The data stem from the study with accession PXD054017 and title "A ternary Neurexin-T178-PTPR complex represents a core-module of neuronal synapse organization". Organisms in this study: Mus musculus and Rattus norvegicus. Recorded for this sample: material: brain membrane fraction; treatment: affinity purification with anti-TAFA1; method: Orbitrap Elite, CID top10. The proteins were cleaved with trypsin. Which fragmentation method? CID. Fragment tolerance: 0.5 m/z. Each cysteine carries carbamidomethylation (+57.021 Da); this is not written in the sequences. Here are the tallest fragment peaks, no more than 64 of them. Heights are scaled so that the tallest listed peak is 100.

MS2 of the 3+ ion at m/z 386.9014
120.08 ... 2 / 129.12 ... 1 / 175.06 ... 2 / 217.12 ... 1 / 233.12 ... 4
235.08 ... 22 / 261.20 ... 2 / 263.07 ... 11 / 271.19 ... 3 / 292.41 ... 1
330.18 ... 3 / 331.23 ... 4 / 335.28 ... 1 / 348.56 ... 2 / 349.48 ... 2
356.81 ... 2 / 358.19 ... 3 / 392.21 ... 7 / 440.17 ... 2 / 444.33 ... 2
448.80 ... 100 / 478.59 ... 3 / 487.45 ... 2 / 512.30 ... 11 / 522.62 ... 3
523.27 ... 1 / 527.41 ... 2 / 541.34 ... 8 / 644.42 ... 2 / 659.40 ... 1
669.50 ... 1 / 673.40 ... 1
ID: DFINKPILAK [very strong, 99%]
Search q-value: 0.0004
Explained peaks: y3 +LAK (331.23), y5 +PI (541.34), y5++ (271.19), y7++ +NK (392.21), y8++ +I (448.80), y9++ +F (522.62), b2 +DF (263.07), a2 (235.08)